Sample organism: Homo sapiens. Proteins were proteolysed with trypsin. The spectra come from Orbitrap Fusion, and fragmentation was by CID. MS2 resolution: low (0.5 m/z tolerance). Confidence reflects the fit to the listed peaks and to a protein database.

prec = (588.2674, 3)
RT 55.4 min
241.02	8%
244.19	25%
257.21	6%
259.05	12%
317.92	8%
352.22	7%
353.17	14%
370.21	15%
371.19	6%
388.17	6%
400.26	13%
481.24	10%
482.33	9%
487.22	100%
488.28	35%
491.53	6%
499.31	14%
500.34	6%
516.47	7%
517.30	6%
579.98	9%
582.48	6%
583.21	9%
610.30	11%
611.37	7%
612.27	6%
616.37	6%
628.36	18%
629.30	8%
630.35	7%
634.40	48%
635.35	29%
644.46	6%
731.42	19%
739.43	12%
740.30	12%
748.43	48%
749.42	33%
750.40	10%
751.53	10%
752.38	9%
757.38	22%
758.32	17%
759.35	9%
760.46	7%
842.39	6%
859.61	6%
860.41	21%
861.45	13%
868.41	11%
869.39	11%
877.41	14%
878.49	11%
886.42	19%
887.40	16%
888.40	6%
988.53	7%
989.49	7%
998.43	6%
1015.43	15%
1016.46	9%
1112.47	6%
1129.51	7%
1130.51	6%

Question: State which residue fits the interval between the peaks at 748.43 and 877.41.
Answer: Here the gap is 128.98, a match for glutamate (E) with its residue mass of 129.04.

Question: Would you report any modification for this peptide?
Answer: None.

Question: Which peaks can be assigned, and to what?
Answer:
| m/z | ion |
|---|---|
| 244.19 | y2 |
| 400.26 | y3 |
| 487.22 | y4 |
| 634.40 | y5 |
| 317.92 | y5 2+ |
| 748.43 | y6 |
| 877.41 | y7 |
| 257.21 | b2 |
| 370.21 | b3 |
| 499.31 | b4 |
| 628.36 | b5 |
| 757.38 | b6 |
| 886.42 | b7 |
| 1015.43 | b8 |
| 1129.51 | b9 |
| 616.37 | y5-H2O |
| 731.42 | y6-NH3 |
| 860.41 | y7-NH3 |
| 988.53 | y8-H2O |
| 352.22 | b3-H2O |
| 353.17 | b3-NH3 |
| 481.24 | b4-H2O |
| 610.30 | b5-H2O |
| 739.43 | b6-H2O |
| 868.41 | b7-H2O |
| 869.39 | b7-NH3 |
| 998.43 | b8-NH3 |
| 1112.47 | b9-NH3 |
| 751.53 | b12-H2O 2+ |
| 488.28 | y4 M+1 |
| 629.30 | b5 M+1 |
| 861.45 | y7-NH3 M+1 |
| 1016.46 | b8 M+1 |
| 1130.51 | b9 M+1 |

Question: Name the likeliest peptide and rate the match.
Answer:
1. QQLEEEEENFSRPQ (0.99)

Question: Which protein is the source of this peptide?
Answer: DnaJ homolog subfamily C member 21 (DNAJC21, Q5F1R6), residues 347 to 360.

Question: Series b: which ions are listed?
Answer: b2, b3, b4, b5, b6, b7, b8 and b9.

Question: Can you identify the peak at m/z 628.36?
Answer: m/z 628.36 = b5; the first 5 residues (QQLEE), charge 1+.